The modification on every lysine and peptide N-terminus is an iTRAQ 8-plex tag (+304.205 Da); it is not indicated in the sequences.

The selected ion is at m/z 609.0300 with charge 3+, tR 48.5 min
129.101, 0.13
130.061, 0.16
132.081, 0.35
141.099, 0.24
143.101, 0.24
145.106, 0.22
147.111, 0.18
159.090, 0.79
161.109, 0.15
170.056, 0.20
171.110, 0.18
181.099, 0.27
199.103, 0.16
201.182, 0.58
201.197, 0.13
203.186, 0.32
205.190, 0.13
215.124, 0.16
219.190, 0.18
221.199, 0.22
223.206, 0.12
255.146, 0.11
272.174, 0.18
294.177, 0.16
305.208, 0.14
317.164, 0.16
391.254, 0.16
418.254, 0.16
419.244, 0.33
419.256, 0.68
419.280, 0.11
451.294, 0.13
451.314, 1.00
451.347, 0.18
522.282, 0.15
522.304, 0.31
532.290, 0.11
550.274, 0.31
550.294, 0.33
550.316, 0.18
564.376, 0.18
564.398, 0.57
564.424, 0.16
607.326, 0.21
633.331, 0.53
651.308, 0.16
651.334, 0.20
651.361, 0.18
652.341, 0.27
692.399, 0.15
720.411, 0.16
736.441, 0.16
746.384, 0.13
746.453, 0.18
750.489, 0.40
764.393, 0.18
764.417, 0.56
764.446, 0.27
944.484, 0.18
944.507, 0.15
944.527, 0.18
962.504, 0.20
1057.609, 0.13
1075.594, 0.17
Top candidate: NMTLPTIWIK
ID confidence: 0.99
Mods: only the fixed ones
Chemical formula: C71[13C]14H141N19[15N]2O20S
Calculated monoisotopic mass: 1824.0793 Da
Error: -6.1 ppm
Cleavages seen: 8 of 9
Observed mass: 1824.068 Da
Marked peaks:
451.314 y1
564.398 y2
750.489 y3
419.256 b1
550.294 b2
651.334 b3
764.417 b4
962.504 b6
1075.594 b7
532.290 b2-H2O
633.331 b3-H2O
944.527 b6-H2O
1057.609 b7-H2O
391.254 a1
522.304 a2
171.110 int PT-CO
181.099 int PT-H2O
199.103 int PT
159.090 W immonium
305.208 cleaved tag

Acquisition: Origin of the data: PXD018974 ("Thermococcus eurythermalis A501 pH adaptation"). Species sampled: Thermococcus eurythermalis. The sample: strain: A501; material: cells; medium: Thermococcales rich medium; time: mid-exponential phase; mixed conditions: pH 4, pH 7 (control), pH 9; genome: CP008887-CP008888. The peptides result from digestion with trypsin. Mass spectrometer used: TripleTOF 5600.